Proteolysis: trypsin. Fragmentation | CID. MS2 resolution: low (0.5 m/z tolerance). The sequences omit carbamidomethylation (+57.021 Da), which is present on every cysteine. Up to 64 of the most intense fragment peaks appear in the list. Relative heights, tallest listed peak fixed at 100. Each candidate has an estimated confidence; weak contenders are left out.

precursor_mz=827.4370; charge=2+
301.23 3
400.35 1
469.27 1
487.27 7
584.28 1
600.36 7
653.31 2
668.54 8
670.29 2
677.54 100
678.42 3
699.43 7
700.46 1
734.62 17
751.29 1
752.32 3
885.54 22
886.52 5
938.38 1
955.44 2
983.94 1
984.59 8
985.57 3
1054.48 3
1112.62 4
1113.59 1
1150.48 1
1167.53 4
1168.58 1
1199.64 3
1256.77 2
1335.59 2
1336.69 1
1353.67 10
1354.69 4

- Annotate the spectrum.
  469.27 -> y5-H2O+; 487.27 -> y5+; 600.36 -> y6+; 668.54 -> y13-H2O++; 670.29 -> b7+; 677.54 -> y13++; 699.43 -> y7+; 700.46 -> y7+ isotope; 734.62 -> y14++; 751.29 -> b8-H2O+; 752.32 -> b8-NH3+; 885.54 -> y8+; 886.52 -> y8+ isotope; 938.38 -> b9-NH3+; 955.44 -> b9+; 984.59 -> y9+; 985.57 -> y9+ isotope; 1054.48 -> b10+; 1112.62 -> y10+; 1113.59 -> y10+ isotope; 1167.53 -> b11+; 1168.58 -> b11+ isotope; 1199.64 -> y11+; 1353.67 -> b13+ or y13+

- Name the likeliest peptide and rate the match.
  DANPGSQVWVLSVGPK
Certainty: very strong, 99%

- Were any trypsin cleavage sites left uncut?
  No missed cleavages.

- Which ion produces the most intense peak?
  The ion at m/z 677.54 is y13++, corresponding to the last 13 residues (PGSQVWVLSVGPK), charge 2+.

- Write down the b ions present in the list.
  b7, b9, b10 and b11.